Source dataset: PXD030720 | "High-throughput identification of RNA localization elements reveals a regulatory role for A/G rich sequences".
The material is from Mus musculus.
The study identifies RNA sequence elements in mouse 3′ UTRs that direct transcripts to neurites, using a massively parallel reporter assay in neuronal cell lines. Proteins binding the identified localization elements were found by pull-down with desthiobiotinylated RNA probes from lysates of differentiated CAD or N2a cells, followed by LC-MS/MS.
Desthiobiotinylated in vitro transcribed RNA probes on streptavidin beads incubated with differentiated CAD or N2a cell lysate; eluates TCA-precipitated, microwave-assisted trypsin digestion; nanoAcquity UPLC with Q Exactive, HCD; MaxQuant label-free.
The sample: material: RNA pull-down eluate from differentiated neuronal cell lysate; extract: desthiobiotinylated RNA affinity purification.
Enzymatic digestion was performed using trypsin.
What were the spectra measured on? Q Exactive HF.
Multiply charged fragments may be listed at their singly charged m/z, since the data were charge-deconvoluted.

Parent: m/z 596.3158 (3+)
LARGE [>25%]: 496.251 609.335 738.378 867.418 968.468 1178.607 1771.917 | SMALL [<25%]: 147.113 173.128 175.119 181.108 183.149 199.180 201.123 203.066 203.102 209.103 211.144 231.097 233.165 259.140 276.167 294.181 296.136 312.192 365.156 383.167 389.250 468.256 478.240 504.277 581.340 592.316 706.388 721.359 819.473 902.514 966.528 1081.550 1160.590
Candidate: HASSILPITEFSDITR (99%)
Mods: none | Chemical formula: C79H127N21O26 | Theoretical neutral mass: 1785.9261 Da | Explained intensity: 88% | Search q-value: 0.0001 | Protein: Lamina-associated polypeptide 2, isoforms beta/delta/epsilon/gamma (Tmpo, Q61029) | Protein positions: 303-318 | Species: Mus musculus | Observed mass: 1785.926 Da | Order not shown by the fragments: H1-A2, F11-S12
Ions assigned:
  175.119 y1
  276.167 y2
  389.250 y3
  504.277 y4
  738.378 y6
  867.418 y7
  968.468 y8
  1081.550 y9
  1178.607 y10
  209.103 b2
  296.136 b3
  383.167 b4
  496.251 b5
  609.335 b6
  706.388 b7
  819.473 b8
  259.140 y2-NH3
  1160.590 y10-H2O
  365.156 b4-H2O
  478.240 b5-H2O
  902.514 b9-H2O
  181.108 a2
  468.256 a5
  581.340 a6
  173.128 int(SI-CO)
  183.149 int(LP-CO)
  201.123 int(SI)
  203.066 int(SD)
  203.102 int(TE-CO)
  211.144 int(LP)
  231.097 int(TE)
  294.181 int(PIT-H2O)
  312.192 int(PIT)